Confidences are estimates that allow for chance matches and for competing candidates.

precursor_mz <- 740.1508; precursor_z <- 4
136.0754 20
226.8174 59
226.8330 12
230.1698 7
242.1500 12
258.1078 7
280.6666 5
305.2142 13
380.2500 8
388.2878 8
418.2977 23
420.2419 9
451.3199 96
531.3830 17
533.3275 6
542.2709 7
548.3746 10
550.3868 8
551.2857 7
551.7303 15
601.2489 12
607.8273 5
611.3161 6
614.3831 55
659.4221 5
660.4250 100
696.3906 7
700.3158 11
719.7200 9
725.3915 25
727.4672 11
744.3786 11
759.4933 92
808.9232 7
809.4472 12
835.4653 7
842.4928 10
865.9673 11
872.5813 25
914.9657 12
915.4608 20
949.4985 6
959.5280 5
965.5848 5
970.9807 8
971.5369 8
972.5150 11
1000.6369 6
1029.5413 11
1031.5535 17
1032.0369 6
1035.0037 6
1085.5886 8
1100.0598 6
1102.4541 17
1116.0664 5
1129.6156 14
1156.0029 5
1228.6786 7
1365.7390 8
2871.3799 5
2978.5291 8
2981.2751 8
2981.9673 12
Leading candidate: [+304.2071]-ILEVLQEPDNHHVSAEDLYK[+304.2071] (almost certain)
Formula: C120[13C]14H211N29[15N]4O41; Theoretical neutral mass: 2956.5791 Da; Matched intensity: 63%; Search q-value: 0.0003; Neutral mass: 2956.574 Da
What each peak is: y1 = 451.3199, y2 = 614.3831, y3 = 727.4672, y4 = 842.4928, y5 = 971.5369, y7 = 1129.6156, y8 = 1228.6786, y9 = 1365.7390, y11^2 = 808.9232, y13^2 = 914.9657, y16^2 = 1100.0598, b1 = 418.2977, b2 = 531.3830, b3 = 660.4250, b4 = 759.4933, b5 = 872.5813, b6 = 1000.6369, b17^2 = 1116.0664, b17^3 = 744.3786, y14-NH3^2 = 970.9807, y15-NH3^2 = 1035.0037, b14-H2O^2 = 949.4985, internal-LQ = 242.1500, internal-QE = 258.1078, internal-PDNHH = 601.2489, internal-PDNHHV = 700.3158, immonium Y = 136.0754, cleaved tag = 305.2142, y13^2 isotope = 915.4608

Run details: Digestion: trypsin. The data come from Orbitrap Fusion Lumos.